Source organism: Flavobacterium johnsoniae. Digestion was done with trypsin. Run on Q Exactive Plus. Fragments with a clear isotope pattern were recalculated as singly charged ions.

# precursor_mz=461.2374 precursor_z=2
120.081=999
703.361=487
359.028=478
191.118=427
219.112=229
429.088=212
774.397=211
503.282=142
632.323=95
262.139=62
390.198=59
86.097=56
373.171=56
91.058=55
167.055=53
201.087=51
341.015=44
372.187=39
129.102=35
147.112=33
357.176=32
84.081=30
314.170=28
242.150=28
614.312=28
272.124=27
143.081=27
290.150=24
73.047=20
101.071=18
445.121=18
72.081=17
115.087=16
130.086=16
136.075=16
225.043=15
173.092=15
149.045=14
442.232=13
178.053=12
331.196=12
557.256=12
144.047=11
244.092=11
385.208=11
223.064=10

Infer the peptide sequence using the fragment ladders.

Taking the precursor at m/z 461.2374 with its charge of 2+, we get a neutral mass of 920.460 Da.

y fragments, read from the C-terminus, starting with one water and one proton (19.018):
y1 147.112: +128.094 = K
y2 262.139: +115.027 = D
y3 390.198: +128.059 = Q
y4 503.282: +113.084 = L/I
y5 632.323: +129.041 = E
y6 703.361: +71.038 = A
y7 774.397: +71.036 = A
Going from the last y ion to the whole peptide (MH+): 147.07 = F

The b ladder begins at 1.007 (a proton) and is read from the N-terminus:
b2 219.112: +218.105 = tentatively A + F, order unknown
b3 290.150: +71.038 = A

The peptide in the match is FAAELQDK, at 920.460 Da by calculation. The masses do not tell L from I, so that choice is not read from the ladders.

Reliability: very high
Annotation: imm K-NH3 at 84.081; imm L/I at 86.097; imm Q at 101.071; internal AA-CO at 115.087; imm F at 120.081; y1-H2O at 129.102; y1-NH3 at 130.086; internal AA at 143.081; y1 at 147.112; internal AE-CO at 173.092; a2 at 191.118; internal AE at 201.087; b2 at 219.112; internal LQ at 242.150; internal QD at 244.092; y2 at 262.139; internal AAE at 272.124; b3 at 290.150; internal AEL at 314.170; internal LQD at 357.176; y3-H2O at 372.187; y3-NH3 at 373.171; internal AAEL at 385.208; y3 at 390.198; internal AELQ at 442.232; y4 at 503.282; y5-H2O at 614.312; y5 at 632.323; y6 at 703.361; y7 at 774.397